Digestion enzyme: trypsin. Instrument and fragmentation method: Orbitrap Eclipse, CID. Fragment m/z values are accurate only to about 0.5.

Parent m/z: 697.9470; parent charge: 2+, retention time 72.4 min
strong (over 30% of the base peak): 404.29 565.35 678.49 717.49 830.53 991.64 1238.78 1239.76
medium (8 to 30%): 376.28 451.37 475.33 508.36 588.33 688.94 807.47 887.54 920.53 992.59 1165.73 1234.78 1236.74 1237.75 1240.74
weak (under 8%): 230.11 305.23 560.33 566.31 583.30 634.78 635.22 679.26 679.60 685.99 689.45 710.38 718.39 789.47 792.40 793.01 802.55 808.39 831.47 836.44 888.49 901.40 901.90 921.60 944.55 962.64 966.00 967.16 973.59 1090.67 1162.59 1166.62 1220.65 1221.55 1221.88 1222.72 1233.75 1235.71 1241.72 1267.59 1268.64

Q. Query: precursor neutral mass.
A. 1393.879 Da; that is (m/z − 1.00728) times 2.

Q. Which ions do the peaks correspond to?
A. 451.37 = y1 +K[TMTpro], 508.36 = y2 +G, 565.35 = y3 +G, 678.49 = y4 +L, 807.47 = y5 +E, 920.53 = y6 +L, 991.64 = y7 +A, 404.29 = b1 +[TMTpro]-V, 475.33 = b2 +A, 588.33 = b3 +L, 717.49 = b4 +E, 830.53 = b5 +L, 887.54 = b6 +G, 944.55 = b7 +G, 789.47 = y5-H2O, 973.59 = y7-H2O, 376.28 = a1, 560.33 = a3, 802.55 = a5, 688.94 = p-H2O++, 566.31 = y3 M+1, 718.39 = b4 M+1, 808.39 = y5 M+1, 831.47 = b5 M+1, 888.49 = b6 M+1, 921.60 = y6 M+1, 992.59 = y7 M+1

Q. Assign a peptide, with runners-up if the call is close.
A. [TMTpro]-VALELGGK[TMTpro]
ID confidence: near certain, 99%

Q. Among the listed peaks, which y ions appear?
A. y1, y2, y3, y4, y5, y6 and y7.

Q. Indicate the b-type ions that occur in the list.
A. b1, b2, b3, b4, b5, b6 and b7.